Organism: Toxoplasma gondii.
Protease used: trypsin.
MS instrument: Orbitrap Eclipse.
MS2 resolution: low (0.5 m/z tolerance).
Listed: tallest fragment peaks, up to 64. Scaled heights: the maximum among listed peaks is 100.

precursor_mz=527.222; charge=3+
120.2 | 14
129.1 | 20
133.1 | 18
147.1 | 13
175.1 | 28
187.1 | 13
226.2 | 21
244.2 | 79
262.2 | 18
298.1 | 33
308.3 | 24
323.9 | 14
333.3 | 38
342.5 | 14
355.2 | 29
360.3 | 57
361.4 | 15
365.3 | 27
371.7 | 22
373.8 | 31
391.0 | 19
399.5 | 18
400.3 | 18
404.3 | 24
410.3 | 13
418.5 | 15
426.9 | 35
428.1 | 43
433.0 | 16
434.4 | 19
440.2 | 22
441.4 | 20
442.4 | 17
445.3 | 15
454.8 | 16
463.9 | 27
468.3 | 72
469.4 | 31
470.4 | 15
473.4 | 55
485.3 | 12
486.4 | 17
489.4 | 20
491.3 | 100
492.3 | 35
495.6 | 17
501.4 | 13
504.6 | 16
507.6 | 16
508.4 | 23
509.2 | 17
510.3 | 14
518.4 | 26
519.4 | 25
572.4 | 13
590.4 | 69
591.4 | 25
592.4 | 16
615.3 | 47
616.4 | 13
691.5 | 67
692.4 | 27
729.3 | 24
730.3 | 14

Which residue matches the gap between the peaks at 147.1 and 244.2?
It works out to 97.1, which fits proline (P) (residue mass 97.1).

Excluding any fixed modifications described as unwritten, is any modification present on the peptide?
Reportable modification: yes; carbamidomethylation on C1, oxidation on M5, carbamidomethylation on C7 and carbamidomethylation on C11.

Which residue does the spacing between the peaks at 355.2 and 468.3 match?
Here the gap is 113.1, a match for leucine or isoleucine (L/I) with its residue mass of 113.1.

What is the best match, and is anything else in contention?
C[+57.0215]HGIM[+15.9949]NC[+57.0215]TVSC[+57.0215]PK, near certain, 99%

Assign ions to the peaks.
133.1 -> a1; 147.1 -> y1; 226.2 -> y2-H2O; 244.2 -> y2; 298.1 -> b2; 308.3 -> b5²⁺; 355.2 -> b3; 365.3 -> b6²⁺; 404.3 -> y3; 440.2 -> a4; 445.3 -> b7²⁺; 468.3 -> b4; 491.3 -> y4; 492.3 -> y4+i; 572.4 -> y5-H2O; 590.4 -> y5; 591.4 -> y5+i; 615.3 -> b5; 616.4 -> b5+i; 691.5 -> y6; 692.4 -> y6+i; 729.3 -> b6; 730.3 -> b6+i

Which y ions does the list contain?
y1, y2, y3, y4, y5 and y6.

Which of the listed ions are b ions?
b2, b3, b4, b5, b6 and b7.

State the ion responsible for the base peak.
Assignment for m/z 491.3: y4, i.e. the last 4 residues (SCPK), charge 1+.